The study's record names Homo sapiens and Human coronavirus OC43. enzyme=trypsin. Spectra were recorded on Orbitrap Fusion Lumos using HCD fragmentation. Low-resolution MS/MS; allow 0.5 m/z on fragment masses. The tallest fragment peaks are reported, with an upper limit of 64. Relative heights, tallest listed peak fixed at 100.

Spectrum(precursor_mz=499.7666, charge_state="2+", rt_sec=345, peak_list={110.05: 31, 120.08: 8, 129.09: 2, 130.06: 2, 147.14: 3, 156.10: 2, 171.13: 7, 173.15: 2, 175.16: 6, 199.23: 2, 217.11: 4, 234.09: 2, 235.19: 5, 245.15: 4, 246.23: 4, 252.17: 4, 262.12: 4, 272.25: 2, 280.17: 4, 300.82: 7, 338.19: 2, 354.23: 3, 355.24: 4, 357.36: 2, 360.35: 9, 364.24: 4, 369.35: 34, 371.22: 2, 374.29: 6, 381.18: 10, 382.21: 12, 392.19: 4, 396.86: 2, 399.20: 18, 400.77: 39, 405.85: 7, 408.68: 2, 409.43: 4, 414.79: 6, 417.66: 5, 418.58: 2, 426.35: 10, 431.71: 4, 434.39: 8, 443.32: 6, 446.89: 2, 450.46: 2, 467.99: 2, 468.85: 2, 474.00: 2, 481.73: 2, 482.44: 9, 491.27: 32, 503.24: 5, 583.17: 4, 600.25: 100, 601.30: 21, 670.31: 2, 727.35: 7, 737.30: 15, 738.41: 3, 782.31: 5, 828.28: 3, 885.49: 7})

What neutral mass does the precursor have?
M = (m/z − 1.00728) × 2 = 997.519 Da.

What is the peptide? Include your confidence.
- LGTGGTHEVK, probability 0.99

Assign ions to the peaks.
mz,ion
110.05,Imm-H
129.09,y1-H2O
147.14,y1
171.13,b2
246.23,y2
670.31,y6
727.35,y7
885.49,y9

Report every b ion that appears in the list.
b2.

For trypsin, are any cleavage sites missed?
Missed cleavages: none.

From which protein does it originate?
Microtubule-associated serine/threonine-protein kinase 3 (MAST3, O60307, Homo sapiens), residues 626 to 635.

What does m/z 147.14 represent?
The m/z 147.14 peak is y1, meaning the last residue (K), charge 1+.